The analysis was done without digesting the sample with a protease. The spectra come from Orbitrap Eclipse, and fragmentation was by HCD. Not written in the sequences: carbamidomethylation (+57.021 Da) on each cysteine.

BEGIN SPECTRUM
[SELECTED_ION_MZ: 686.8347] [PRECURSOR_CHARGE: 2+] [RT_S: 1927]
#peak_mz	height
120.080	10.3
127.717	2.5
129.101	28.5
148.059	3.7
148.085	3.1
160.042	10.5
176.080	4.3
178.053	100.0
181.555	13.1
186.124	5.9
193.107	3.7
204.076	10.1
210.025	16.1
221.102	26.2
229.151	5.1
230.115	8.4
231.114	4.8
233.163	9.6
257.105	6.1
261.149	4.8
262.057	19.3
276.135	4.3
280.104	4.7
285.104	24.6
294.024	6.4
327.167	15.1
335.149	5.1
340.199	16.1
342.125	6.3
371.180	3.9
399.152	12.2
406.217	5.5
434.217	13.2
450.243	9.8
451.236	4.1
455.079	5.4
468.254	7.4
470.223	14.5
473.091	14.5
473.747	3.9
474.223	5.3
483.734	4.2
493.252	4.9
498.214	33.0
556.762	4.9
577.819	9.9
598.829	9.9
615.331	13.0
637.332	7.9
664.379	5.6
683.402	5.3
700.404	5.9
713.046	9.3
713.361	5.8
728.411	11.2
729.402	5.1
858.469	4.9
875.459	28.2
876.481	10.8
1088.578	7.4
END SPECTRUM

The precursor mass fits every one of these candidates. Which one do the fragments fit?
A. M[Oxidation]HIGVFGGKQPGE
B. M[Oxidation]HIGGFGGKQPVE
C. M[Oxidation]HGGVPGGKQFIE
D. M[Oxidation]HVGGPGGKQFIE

(C)
The counts of b and y ions that match are 3 for A, 3 for B, 10 for C and 8 for D.

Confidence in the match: almost certain, 99%
Assignments: 120.080 = Imm-F | 148.059 = y(1) | 221.102 = b(2)-CH4SO | 257.105 = a(2) | 261.149 = y(2) | 285.104 = b(2) | 335.149 = b(4)-CH4SO | 340.199 = internal-PGGK | 342.125 = b(3) | 399.152 = b(4) | 434.217 = b(5)-CH4SO | 470.223 = a(5) | 474.223 = b(10)-H2O++ | 498.214 = b(5) | 556.762 = b(11)++ | 615.331 = internal-PGGKQF | 664.379 = y(5) | 875.459 = y(8) | 1088.578 = y(11)